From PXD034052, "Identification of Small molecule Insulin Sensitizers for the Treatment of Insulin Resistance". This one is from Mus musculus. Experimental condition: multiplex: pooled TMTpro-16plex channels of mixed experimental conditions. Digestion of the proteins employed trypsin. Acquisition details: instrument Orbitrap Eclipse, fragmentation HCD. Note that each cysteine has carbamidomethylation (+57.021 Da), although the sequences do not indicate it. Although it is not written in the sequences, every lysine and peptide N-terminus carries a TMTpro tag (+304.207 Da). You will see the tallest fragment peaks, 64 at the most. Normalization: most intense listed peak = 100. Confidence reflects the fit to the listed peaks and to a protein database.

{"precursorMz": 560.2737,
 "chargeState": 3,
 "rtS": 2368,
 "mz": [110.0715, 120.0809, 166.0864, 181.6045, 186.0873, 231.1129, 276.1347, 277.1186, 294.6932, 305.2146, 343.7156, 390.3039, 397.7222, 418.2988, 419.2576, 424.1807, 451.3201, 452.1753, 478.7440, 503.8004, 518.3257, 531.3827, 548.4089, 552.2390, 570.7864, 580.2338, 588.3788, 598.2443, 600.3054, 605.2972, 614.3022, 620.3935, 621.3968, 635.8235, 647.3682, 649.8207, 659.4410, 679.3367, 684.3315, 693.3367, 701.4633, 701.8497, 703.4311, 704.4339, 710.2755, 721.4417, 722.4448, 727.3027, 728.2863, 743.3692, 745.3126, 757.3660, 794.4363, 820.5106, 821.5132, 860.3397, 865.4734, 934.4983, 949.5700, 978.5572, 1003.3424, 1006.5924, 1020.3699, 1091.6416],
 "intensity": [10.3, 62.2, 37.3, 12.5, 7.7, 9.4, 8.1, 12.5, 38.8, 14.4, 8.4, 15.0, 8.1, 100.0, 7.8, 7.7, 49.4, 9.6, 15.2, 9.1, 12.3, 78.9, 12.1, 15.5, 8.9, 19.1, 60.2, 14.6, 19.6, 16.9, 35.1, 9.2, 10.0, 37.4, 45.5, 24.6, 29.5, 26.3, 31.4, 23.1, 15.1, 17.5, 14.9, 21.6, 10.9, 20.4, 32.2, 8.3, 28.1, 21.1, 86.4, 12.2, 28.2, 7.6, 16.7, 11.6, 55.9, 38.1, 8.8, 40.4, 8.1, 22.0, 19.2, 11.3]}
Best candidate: unknown